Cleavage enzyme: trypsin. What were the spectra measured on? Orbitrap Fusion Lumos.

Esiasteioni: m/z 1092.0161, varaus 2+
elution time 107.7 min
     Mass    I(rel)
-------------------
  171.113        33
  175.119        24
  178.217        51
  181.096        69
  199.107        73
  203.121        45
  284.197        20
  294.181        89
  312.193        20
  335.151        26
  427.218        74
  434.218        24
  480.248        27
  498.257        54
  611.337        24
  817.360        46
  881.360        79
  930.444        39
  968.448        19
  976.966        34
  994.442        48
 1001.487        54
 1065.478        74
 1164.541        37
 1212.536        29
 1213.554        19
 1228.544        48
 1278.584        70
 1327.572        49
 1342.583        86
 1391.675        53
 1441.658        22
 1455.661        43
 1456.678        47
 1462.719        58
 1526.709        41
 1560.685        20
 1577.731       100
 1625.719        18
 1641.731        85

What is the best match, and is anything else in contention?
MVPTIN(+0.98)AINYALGNEM(+15.99)VC(+57.02)R (secure)

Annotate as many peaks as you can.
  175.119 y1
  335.151 y2
  434.218 y3
  881.360 y7
  994.442 y8
  1065.478 y9
  1228.544 y10
  1342.583 y11
  1455.661 y12
  1526.709 y13
  1641.731 y14
  976.966 y17²⁺
  817.360 y7-CH4SO
  930.444 y8-CH4SO
  1001.487 y9-CH4SO
  1164.541 y10-CH4SO
  1278.584 y11-CH4SO
  1391.675 y12-CH4SO
  1462.719 y13-CH4SO
  1577.731 y14-CH4SO
  968.448 y17-NH3²⁺
  203.121 a2
  294.181 internal PTI-H2O
  312.193 internal PTI
  427.218 internal PTIN(+0.98)
  498.257 internal PTIN(+0.98)A
  611.337 internal PTIN(+0.98)AI

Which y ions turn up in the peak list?
y1, y2, y3, y7, y8, y9, y10, y11, y12, y13, y14 and y17.